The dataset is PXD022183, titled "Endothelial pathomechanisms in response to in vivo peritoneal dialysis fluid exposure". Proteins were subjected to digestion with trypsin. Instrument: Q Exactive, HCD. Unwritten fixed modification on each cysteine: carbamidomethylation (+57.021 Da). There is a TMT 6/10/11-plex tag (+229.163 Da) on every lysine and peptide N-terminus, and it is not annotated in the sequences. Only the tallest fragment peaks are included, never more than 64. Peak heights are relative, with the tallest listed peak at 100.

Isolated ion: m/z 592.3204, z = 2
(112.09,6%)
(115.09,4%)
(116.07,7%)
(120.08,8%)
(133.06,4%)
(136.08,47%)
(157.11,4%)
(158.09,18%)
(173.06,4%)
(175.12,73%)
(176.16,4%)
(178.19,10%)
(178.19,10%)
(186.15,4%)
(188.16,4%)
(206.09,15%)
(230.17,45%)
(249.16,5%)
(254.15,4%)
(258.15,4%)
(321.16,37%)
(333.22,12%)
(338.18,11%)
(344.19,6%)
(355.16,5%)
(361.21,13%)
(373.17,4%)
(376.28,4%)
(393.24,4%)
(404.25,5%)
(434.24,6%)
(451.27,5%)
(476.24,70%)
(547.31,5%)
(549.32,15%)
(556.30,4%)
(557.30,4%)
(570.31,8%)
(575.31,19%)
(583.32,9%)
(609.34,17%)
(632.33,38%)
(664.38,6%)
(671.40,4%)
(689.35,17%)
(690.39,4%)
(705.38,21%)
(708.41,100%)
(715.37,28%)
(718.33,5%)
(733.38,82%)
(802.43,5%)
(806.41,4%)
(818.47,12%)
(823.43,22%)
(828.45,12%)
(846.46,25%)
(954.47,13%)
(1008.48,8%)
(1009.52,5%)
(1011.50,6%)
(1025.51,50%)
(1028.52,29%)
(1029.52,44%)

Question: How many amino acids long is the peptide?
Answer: A total of 8 residues.

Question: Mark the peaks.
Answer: 175.12 y1 +R; 338.18 y2 +Y; 451.27 y3 +I; 609.34 y5 +GT; 708.41 y6 +V; 823.43 y7 +D; 361.21 b1 +M; 476.24 b2 +D; 575.31 b3 +V; 632.33 b4 +G; 733.38 b5 +T; 846.46 b6 +I; 1009.52 b7 +Y; 157.11 y1-H2O; 158.09 y1-NH3; 321.16 y2-NH3; 434.24 y3-NH3; 690.39 y6-H2O; 806.41 y7-NH3; 557.30 b3-H2O; 715.37 b5-H2O; 828.45 b6-H2O; 333.22 a1; 547.31 a3; 705.38 a5; 818.47 a6; 583.32 p-H2O++; 258.15 int. VGT; 373.17 int. DVGT; 112.09 immonium R-NH3; 136.08 immonium Y; 230.17 cleaved tag

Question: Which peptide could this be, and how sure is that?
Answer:
  MDVGTIYR (confidence 99%)

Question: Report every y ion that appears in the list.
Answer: y1, y2, y3, y5, y6 and y7.